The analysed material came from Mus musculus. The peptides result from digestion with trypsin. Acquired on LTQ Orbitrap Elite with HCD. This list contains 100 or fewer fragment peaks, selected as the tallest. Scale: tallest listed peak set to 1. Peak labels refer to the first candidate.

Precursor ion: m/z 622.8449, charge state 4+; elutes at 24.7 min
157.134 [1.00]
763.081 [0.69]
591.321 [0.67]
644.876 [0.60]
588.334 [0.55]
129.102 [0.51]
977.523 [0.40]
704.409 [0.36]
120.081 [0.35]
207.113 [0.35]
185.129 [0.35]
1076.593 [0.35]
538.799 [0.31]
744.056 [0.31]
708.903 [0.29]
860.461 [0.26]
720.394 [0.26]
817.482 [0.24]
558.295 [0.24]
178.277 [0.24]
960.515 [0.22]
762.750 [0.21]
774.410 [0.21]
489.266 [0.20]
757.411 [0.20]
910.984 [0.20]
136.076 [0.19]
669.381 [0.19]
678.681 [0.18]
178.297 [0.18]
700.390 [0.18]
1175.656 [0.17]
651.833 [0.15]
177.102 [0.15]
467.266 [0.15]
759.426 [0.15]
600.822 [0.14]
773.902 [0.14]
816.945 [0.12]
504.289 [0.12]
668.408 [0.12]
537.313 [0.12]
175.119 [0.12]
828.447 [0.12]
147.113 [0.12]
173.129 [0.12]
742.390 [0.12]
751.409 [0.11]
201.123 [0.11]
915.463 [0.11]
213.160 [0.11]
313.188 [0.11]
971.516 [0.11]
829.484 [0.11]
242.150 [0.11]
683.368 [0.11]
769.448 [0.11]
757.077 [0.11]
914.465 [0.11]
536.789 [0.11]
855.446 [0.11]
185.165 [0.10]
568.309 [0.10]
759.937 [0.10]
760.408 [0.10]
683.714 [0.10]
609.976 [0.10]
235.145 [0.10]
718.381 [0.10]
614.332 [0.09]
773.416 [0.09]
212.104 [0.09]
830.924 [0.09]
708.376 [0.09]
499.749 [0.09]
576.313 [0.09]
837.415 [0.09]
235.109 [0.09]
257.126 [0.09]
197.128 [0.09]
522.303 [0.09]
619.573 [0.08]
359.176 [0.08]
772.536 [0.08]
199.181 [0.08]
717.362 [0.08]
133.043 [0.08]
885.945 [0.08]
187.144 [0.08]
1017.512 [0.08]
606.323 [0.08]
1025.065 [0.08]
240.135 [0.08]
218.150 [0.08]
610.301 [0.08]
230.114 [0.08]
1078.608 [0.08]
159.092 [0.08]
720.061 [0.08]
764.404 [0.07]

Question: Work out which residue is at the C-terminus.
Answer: That is lysine (K).

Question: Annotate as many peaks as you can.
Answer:
ion	m/z
y1 +K	147.113
y4 +SNR	504.289
y5 +S	591.321
y6 +L	704.409
y7 +L	817.482
y8 +C[Carbamidomethyl]	977.523
y8(2+)	489.266
y9 +V	1076.593
y9(2+)	538.799
y10 +V	1175.656
y10(2+)	588.334
y11(2+) +I	644.876
y12(2+) +Q	708.903
y13(2+) +T	759.426
y14(2+) +D	816.945
y15(2+) +S	860.461
y16(2+) +T	910.984
y17(2+) +V	960.515
y18(3+) +K	683.368
b2 +AL	185.129
b3 +Q	313.188
b6 +QKV	668.408
b7 +T	769.448
b9 +SD	971.516
b10(2+) +T	536.789
b11(2+) +Q	600.822
y1-18	129.102
y12-17(2+)	700.390
a2	157.134
int. VT-28	173.129
int. IV-28	185.165
int. VT	201.123
int. TQ-18	212.104
int. IV	213.160
int. TQ	230.114
int. LQ	242.150
int. QQ	257.126
int. VVC[Carbamidomethyl]	359.176
C(cam) immonium	133.043

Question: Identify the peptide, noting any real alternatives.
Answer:
1) ALQQKVTSDTQIVVC[Carbamidomethyl]LLSSNRK, very strong, 99%

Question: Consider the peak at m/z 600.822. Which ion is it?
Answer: At m/z 600.822 the ion is b11(2+), which denotes the first 11 residues (ALQQKVTSDTQ), charge 2+.

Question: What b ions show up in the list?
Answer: b2, b3, b6, b7, b9, b10 and b11.